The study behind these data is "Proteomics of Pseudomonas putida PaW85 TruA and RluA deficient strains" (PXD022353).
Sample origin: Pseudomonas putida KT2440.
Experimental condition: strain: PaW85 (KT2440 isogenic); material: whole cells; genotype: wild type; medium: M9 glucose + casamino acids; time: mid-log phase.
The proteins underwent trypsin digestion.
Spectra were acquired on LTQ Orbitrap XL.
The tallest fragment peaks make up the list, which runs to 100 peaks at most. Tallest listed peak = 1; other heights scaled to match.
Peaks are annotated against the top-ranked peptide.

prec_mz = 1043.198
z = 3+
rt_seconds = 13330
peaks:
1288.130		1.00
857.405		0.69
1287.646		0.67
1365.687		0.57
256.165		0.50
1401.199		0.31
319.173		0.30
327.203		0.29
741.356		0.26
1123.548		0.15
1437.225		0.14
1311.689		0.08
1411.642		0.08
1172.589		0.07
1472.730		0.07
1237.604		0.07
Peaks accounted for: y3 +GSR at 319.173, y7 at 741.356, y13 at 1411.642, y21^2 at 1172.589, y23^2 +TE at 1287.646, y25^2 +GV at 1365.687, y26^2 +A at 1401.199, b3 +ALA at 256.165, b4 +A at 327.203
Suggested sequence: ALAAAGVTEVVINHAWLGQQIEDHLGDGSR
Confidence: high
Modified residues: none | Theoretical neutral mass: 3126.5847 Da | Explained intensity: 58% | Cleavages seen: 8 of 29 | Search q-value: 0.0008 | From protein: N-acetylmuramate alpha-1-phosphate uridylyltransferase (murU, Q88QT2) | Protein's organism: Pseudomonas putida | Observed mass: 3126.572 Da | Residues whose order the peaks leave open: A1-A3, G6-V7, T8-E9, V10-L17, G18-D23, H24-D27, G28-R30